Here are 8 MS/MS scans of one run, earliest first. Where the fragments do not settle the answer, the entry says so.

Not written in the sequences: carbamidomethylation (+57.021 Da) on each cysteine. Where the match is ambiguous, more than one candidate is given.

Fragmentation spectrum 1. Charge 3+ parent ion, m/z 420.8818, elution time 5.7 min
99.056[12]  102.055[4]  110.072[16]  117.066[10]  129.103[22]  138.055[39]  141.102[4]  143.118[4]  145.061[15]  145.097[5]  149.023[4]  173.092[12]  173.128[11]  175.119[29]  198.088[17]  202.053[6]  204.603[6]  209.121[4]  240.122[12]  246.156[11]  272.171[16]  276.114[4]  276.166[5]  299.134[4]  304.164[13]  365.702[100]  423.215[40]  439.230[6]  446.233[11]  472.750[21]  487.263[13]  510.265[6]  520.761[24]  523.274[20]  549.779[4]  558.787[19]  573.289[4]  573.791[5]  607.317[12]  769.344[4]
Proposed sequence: no confident match

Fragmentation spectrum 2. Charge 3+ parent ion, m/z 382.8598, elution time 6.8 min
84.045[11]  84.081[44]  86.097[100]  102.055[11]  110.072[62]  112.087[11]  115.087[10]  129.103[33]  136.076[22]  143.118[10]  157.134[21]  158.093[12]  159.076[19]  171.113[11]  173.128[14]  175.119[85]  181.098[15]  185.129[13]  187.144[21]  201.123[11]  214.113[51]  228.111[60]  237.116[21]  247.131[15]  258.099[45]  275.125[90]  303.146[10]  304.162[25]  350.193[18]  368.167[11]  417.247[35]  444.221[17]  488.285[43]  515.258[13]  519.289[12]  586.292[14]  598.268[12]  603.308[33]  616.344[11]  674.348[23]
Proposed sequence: GERTERGGER
P(correct): 0.60
Could also be: something unlisted 0.40
Interpreted peaks:
84.045[11] [imm E-H2O]  84.081[44] [?]  86.097[100] [?]  102.055[11] [imm E]  110.072[62] [?]  112.087[11] [imm R-NH3]  115.087[10] [?]  129.103[33] [?]  136.076[22] [?]  143.118[10] [?]  157.134[21] [?]  158.093[12] [y(1)-NH3]  159.076[19] [a(2)]  171.113[11] [?]  173.128[14] [?]  175.119[85] [y(1)]  181.098[15] [y(3)^2+]  185.129[13] [?]  187.144[21] [?]  201.123[11] [?]  214.113[51] [?]  228.111[60] [?]  237.116[21] [?]  247.131[15] [?]  258.099[45] [?]  275.125[90] [?]  303.146[10] [?]  304.162[25] [y(2)]  350.193[18] [?]  368.167[11] [?]  417.247[35] [?]  444.221[17] [b(4)]  488.285[43] [?]  515.258[13] [?]  519.289[12] [?]  586.292[14] [?]  598.268[12] [?]  603.308[33] [?]  616.344[11] [?]  674.348[23] [?]

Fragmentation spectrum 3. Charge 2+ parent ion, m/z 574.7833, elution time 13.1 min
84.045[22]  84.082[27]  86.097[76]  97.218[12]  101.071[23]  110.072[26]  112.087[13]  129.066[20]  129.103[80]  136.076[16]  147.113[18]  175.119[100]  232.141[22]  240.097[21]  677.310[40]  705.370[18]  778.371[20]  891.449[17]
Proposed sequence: EQLTTGATDGR
P(correct): 0.85
Could also be: something unlisted 0.15
PTMs: none
Matched intensity: 66%
Source protein: histidine kinase (MXAN_6964, Q1CWZ4)
Organism: Myxococcus xanthus
Interpreted peaks:
84.045[22] [imm E-H2O]  84.082[27] [?]  86.097[76] [imm L/I]  97.218[12] [?]  101.071[23] [imm Q]  110.072[26] [?]  112.087[13] [imm R-NH3]  129.066[20] [int. GA]  129.103[80] [?]  136.076[16] [?]  147.113[18] [?]  175.119[100] [y(1)]  232.141[22] [y(2)]  240.097[21] [b(2)-H2O]  677.310[40] [y(7)]  705.370[18] [?]  778.371[20] [y(8)]  891.449[17] [y(9)]

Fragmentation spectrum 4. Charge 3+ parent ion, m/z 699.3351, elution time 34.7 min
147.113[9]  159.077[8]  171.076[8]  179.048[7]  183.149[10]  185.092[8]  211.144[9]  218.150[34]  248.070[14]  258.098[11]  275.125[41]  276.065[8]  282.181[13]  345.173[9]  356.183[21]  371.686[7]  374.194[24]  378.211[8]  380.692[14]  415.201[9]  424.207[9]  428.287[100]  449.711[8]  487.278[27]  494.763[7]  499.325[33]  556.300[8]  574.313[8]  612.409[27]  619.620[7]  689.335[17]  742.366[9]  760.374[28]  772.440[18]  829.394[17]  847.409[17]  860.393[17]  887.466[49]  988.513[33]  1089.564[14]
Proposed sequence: GTRMSNLSASEMNTELAQR
P(correct): 0.45
Could also be: something unlisted 0.55
Interpreted peaks:
147.113[9] [?]  159.077[8] [b(2)]  171.076[8] [?]  179.048[7] [?]  183.149[10] [?]  185.092[8] [?]  211.144[9] [?]  218.150[34] [?]  248.070[14] [?]  258.098[11] [?]  275.125[41] [?]  276.065[8] [?]  282.181[13] [?]  345.173[9] [?]  356.183[21] [?]  371.686[7] [b(7)-H2O^2+]  374.194[24] [?]  378.211[8] [?]  380.692[14] [b(7)^2+]  415.201[9] [b(8)-H2O^2+]  424.207[9] [b(8)^2+]  428.287[100] [?]  449.711[8] [?]  487.278[27] [?]  494.763[7] [?]  499.325[33] [?]  556.300[8] [?]  574.313[8] [?]  612.409[27] [?]  619.620[7] [?]  689.335[17] [?]  742.366[9] [b(7)-H2O]  760.374[28] [b(7)]  772.440[18] [?]  829.394[17] [b(8)-H2O]  847.409[17] [b(8)]  860.393[17] [?]  887.466[49] [?]  988.513[33] [?]  1089.564[14] [?]

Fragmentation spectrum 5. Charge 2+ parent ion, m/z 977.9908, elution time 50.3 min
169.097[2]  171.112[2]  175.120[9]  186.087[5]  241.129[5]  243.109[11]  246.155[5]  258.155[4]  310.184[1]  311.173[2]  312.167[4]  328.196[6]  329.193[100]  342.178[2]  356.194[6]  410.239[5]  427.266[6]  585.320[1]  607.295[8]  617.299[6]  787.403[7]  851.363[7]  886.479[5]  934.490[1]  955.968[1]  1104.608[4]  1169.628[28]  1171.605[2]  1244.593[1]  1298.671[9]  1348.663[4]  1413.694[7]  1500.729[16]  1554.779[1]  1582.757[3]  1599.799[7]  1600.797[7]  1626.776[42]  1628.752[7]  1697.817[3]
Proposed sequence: no reliable match

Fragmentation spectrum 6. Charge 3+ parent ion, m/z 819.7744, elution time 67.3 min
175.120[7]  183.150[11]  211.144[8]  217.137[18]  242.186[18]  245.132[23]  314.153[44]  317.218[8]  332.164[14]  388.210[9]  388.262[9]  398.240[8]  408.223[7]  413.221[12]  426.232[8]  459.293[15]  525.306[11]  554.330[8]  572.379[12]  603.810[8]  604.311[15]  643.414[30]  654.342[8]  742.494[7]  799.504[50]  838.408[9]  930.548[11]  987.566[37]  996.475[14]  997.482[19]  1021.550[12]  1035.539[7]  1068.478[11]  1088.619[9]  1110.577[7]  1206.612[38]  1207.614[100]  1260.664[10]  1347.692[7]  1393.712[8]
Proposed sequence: LKPGGTIVENTSGNTGMGVALAAAVK selected as M+1
P(correct): 0.90
PTMs: none
Matched intensity: 35%
Interpreted peaks:
175.120[7] [?]  183.150[11] [?]  211.144[8] [?]  217.137[18] [?]  242.186[18] [b(2)]  245.132[23] [?]  314.153[44] [?]  317.218[8] [y(3)]  332.164[14] [?]  388.210[9] [?]  388.262[9] [y(4)]  398.240[8] [?]  408.223[7] [?]  413.221[12] [?]  426.232[8] [int. PGGTI]  459.293[15] [y(5)]  525.306[11] [int. PGGTIV]  554.330[8] [b(6)]  572.379[12] [y(6)]  603.810[8] [?]  604.311[15] [?]  643.414[30] [y(7)]  654.342[8] [?]  742.494[7] [y(8)]  799.504[50] [y(9)]  838.408[9] [?]  930.548[11] [y(10)]  987.566[37] [y(11)]  996.475[14] [?]  997.482[19] [?]  1021.550[12] [?]  1035.539[7] [?]  1068.478[11] [?]  1088.619[9] [y(12)]  1110.577[7] [?]  1206.612[38] [?]  1207.614[100] [?]  1260.664[10] [?]  1347.692[7] [?]  1393.712[8] [?]

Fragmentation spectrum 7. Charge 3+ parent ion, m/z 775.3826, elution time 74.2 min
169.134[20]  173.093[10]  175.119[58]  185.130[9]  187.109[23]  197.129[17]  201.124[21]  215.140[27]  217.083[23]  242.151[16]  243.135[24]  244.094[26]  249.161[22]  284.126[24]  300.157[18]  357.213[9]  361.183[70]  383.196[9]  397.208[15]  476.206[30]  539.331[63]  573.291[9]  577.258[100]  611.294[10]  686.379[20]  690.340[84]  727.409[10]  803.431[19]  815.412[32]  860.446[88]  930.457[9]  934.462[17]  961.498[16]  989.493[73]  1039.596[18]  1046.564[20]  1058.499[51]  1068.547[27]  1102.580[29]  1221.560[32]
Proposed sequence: no confident match

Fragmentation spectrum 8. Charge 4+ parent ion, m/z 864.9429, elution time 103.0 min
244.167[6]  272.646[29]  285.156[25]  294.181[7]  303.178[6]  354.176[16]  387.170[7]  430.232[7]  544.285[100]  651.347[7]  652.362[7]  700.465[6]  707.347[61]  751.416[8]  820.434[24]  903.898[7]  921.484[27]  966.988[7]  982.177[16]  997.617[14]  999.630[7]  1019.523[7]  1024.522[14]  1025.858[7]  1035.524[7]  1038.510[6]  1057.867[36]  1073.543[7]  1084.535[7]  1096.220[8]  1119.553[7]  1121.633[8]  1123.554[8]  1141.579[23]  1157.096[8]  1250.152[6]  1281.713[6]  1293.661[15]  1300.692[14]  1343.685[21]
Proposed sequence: none found

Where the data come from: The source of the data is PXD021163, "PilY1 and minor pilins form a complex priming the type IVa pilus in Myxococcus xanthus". Sample origin: Myxococcus xanthus DK 1622. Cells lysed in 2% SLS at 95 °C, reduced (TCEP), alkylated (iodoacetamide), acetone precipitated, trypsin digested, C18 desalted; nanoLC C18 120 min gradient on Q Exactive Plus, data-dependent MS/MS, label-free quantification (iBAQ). Recorded for this sample: strain: DK1622 derivative. Cleavage enzyme: trypsin.